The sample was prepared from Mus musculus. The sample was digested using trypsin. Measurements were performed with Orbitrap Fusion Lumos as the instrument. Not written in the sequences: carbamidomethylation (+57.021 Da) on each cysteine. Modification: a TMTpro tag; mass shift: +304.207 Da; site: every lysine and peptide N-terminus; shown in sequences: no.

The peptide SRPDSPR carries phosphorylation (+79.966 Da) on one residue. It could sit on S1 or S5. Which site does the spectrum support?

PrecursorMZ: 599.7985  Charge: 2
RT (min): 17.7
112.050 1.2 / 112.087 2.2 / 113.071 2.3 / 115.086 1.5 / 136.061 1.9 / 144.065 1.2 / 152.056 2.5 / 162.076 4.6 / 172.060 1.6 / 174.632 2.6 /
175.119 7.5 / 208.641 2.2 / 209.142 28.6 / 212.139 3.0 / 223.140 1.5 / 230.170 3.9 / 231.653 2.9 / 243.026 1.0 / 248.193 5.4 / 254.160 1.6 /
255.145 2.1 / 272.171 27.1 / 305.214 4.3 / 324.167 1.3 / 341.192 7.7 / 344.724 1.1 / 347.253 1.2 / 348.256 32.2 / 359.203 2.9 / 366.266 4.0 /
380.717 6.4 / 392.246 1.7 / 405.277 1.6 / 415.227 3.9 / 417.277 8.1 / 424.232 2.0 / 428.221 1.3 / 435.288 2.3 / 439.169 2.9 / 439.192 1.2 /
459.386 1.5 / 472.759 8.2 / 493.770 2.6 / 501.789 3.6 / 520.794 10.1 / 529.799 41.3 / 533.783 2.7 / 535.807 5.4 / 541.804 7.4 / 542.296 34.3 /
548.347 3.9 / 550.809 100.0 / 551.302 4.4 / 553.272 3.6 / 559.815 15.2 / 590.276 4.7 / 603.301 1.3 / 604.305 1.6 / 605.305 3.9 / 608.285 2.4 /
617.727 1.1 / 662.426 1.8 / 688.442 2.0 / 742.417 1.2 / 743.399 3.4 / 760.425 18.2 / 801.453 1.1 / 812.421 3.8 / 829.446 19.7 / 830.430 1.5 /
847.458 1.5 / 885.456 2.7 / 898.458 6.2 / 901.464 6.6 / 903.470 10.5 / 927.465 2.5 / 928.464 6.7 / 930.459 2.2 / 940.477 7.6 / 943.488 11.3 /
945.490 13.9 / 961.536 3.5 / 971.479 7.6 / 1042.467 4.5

The residue carrying it is S5: SRPDS[Phospho]PR. Fits S5, not S1: b4++ at 380.717, b2 at 548.347 and b4 at 760.425.

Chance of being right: 99%
Interpreted peaks:
| m/z | ion |
|---|---|
| 550.809 | precursor-H3PO4++ |
| 272.171 | y2 |
| 829.446 | b5-H3PO4 |
| 760.425 | b4 |
| 341.192 | y3-H3PO4 |
| 175.119 | y1 |
| 380.717 | b4++ |
| 305.214 | intact tag |
| 548.347 | b2 |
| 415.227 | b5-H3PO4++ |
| 553.272 | y5-H3PO4 |
| 743.399 | b4-NH3 |
| 439.169 | y3 |
| 112.087 | immonium R-NH3 |
| 255.145 | y2-NH3 |
| 392.246 | b1 |
| 254.160 | y2-H2O |
| 742.417 | b4-H2O |